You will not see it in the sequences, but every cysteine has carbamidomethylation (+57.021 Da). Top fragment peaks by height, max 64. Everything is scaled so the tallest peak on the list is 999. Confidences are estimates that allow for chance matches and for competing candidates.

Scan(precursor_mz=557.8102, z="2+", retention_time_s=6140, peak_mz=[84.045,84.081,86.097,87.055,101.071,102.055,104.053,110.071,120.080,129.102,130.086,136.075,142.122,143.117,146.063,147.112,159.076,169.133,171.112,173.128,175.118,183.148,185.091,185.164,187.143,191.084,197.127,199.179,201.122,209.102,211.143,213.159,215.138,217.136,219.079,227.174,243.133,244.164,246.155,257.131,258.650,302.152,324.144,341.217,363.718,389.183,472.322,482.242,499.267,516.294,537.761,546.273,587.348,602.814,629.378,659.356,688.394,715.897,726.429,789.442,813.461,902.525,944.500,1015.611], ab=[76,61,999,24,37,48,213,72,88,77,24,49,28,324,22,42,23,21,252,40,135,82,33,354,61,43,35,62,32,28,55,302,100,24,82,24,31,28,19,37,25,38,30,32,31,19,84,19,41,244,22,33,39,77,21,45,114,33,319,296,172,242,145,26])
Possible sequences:
* AVMSPIPMLR: near certain
Elemental formula: C49H87N13O12S2 | Theoretical neutral mass: 1113.6039 Da | Error: +1.8 ppm | Intensity explained: 52% | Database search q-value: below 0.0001 | Protein match: 5'-3' exoribonuclease (XRN2, A0A671WZZ8) | Residues: 746-755 | Organism: Sparus aurata
Assignments: y1 175.118 | y4 516.294 | y5 629.378 | y6 726.429 | y6^2+ 363.718 | y7 813.461 | y8 944.500 | b2 171.112 | b3 302.152 | b4 389.183 | y4-NH3 499.267 | a2 143.117 | internal PI-CO 183.148 | internal SP 185.091 | internal MS-CO 191.084 | internal PI 211.143 | internal MS 219.079 | imm. L/I 86.097 | imm. M 104.053
Likely interfering peptide: VLITTDLLAR [z=2] - b2 213.159 | y2 246.155 | y4 472.322 | y5 587.348 | y6 688.394 | y7 789.442 | y8 902.525 | y9 1015.611

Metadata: Source species: Sparus aurata. Experimental condition: material: skin mucus; treatment: hypoxia. Protein cleavage by trypsin. Instrument | Q Exactive.